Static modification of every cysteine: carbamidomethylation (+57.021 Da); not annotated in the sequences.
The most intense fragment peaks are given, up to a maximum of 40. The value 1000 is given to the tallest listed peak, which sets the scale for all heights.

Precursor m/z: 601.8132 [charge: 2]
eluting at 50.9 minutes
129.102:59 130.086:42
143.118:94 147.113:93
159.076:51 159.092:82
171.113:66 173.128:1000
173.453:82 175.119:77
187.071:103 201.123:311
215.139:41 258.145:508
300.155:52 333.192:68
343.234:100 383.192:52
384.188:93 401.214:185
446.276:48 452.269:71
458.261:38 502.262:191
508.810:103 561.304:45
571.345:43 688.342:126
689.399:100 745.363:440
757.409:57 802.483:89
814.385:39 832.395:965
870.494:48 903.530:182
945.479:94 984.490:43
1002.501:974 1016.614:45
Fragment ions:
y(1) +R	175.119
y(3) +PE	401.214
y(4) +T	502.262
y(5) +W	688.342
y(6) +G	745.363
y(7) +S	832.395
y(8) +L	945.479
y(9) +G	1002.501
b(2) +SI	201.123
b(3) +G	258.145
b(5) +LS	458.261
y(3)-NH3	384.188
y(7)-H2O	814.385
y(9)-H2O	984.490
a(2)	173.128
int. IG-CO	143.118
int. IG	171.113
immonium W	159.092
Best hit: SIGLSGWTPER
Conf.: 99%
Calculated monoisotopic mass: 1201.6091 Da
Precursor error: +2.3 ppm
Precursor neutral mass: 1201.612 Da
Residues whose order the peaks leave open: S1-I2, P9-E10
Likely interfering peptide: GEITIKDIWK, charge 2, m/z 601.84; its peaks: y(1) 147.113, b(2) 187.071, b(3) 300.155, y(2) 333.192, y(3) 446.276, y(4) 561.304, y(5) 689.399, b(7) 757.409, y(6) 802.483, b(8) 870.494, y(7) 903.530, y(8) 1016.614

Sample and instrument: The study covers Sulfurospirillum multivorans and Sulfurospirillum cavolei NBRC 109482. Cleaved with trypsin. Instrument: Orbitrap Fusion (fragmentation by HCD).